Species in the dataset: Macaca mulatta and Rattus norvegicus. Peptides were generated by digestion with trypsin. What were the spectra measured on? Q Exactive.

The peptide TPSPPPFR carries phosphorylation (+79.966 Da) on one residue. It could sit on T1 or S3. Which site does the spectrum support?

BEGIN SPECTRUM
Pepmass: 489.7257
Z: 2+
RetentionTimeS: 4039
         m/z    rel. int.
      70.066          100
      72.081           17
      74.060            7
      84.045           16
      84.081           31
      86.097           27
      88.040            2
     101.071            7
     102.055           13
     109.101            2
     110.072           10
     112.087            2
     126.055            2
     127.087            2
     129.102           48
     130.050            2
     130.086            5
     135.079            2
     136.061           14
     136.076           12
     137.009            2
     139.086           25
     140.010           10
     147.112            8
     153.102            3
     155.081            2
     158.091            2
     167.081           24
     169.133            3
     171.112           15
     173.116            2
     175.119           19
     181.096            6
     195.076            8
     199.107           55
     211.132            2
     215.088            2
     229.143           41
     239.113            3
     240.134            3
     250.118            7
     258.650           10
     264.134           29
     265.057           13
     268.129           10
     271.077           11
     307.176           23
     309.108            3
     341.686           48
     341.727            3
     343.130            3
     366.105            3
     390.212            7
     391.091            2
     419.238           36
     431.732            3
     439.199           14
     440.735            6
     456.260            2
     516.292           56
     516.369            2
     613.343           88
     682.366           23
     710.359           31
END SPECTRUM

S3 fits b2 at 199.107 and y7 2+ at 439.199; the alternative, T1, fails to. Localized to S3: TPS[Phospho]PPPFR.

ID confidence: 0.99
Marked peaks: 70.066 Imm-P, 613.343 y5, 516.292 y4, 199.107 b2, 341.686 y6-H3PO4 2+, 419.238 y3, 307.176 y5 2+, 682.366 y6-H3PO4, 175.119 y1, 171.112 a2, 439.199 y7 2+, 265.057 int(PS[Phospho]), 258.650 y4 2+, 268.129 b3-H3PO4, 390.212 y7-H3PO4 2+, 74.060 a1, 181.096 b2-H2O, 440.735 p-H3PO4 2+, 366.105 b3, 112.087 Imm-R-NH3, 158.091 y1-NH3